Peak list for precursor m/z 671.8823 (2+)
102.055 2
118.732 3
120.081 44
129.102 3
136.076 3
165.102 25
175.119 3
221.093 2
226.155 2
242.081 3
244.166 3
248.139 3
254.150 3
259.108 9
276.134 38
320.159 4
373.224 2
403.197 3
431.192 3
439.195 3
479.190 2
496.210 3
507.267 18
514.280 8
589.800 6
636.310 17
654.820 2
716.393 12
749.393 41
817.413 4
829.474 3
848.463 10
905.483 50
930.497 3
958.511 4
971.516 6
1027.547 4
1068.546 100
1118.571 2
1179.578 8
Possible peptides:
* ASLLEIPAGSLSGK, low
Neutral mass: 1341.750 Da
Annotation: [(102.06, "Imm-E"), (129.10, "y1-H2O"), (244.17, "a3"), (254.15, "b3-H2O"), (514.28, "b5"), (716.39, "y8"), (829.47, "y9"), (958.51, "y10")]
Probably mixed in: FQYGVLEGQFR [z=2] - y1 175.12, b2 276.13, b3 439.20, y4 507.27, y5 636.31, y6 749.39, y7 848.46, y8 905.48, y9 1068.55

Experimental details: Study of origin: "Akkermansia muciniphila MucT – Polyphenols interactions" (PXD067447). Derived from Akkermansia muciniphila ATCC BAA-835. Recorded for this sample: strain: MucT (ATCC BAA-835); material: cells; medium: basal medium; treatment: vehicle control; time: 21 h. The protease used was trypsin. Instrument = Orbitrap Exploris 480; fragmentation = HCD.